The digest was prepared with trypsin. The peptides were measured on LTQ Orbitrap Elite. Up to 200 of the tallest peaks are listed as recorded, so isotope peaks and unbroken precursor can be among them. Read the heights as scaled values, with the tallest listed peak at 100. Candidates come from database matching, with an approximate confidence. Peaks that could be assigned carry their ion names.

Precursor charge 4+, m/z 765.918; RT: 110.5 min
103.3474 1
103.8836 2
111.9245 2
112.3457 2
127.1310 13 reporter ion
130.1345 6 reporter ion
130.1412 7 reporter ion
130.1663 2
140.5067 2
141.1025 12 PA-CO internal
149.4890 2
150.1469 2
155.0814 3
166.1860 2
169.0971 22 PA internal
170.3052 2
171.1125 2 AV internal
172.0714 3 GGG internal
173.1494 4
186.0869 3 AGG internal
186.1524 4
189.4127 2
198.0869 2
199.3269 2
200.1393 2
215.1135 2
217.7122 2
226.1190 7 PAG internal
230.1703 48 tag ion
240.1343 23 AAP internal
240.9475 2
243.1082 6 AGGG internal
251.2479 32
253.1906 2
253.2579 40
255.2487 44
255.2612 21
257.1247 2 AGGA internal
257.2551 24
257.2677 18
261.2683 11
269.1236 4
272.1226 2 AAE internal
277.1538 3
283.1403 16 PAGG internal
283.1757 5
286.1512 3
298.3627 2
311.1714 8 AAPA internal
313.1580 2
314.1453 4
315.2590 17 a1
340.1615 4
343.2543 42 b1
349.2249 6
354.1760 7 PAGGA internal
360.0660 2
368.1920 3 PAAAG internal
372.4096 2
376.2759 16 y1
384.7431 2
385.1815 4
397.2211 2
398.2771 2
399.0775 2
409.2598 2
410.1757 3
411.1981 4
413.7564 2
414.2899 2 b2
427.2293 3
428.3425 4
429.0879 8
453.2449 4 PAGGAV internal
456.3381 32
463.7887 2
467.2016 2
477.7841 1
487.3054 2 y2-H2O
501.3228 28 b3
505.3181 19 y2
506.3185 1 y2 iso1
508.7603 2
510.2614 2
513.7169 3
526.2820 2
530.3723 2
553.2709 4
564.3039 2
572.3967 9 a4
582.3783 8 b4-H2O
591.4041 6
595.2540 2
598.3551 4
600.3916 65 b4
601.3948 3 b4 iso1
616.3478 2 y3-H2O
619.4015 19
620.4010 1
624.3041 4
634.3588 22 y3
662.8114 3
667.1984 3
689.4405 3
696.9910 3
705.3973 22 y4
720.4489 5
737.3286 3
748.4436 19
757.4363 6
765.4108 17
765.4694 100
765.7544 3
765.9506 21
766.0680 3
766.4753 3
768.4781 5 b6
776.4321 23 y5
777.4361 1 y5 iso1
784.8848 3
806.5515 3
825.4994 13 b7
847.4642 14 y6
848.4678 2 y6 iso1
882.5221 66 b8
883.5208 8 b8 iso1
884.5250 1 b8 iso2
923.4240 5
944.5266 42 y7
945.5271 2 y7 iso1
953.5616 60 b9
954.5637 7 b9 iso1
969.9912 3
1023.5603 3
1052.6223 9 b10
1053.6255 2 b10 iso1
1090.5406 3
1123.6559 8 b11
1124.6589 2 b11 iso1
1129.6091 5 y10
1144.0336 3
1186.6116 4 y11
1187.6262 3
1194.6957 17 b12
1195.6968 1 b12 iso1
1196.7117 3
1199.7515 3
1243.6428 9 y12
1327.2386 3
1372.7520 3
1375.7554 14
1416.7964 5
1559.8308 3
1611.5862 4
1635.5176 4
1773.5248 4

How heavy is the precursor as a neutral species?
3059.643 Da = 4 × (m/z − 1.00728).

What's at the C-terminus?
Lysine, K.

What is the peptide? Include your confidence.
[+229.1629]-LASVPAGGAVAAPAAAGGGAAGGGGAPAAAEEK[+229.1629], probability 99%

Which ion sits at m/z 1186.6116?
The ion at m/z 1186.6116 is y11, corresponding to the last 11 residues (GGGAPAAAEEK), charge 1+.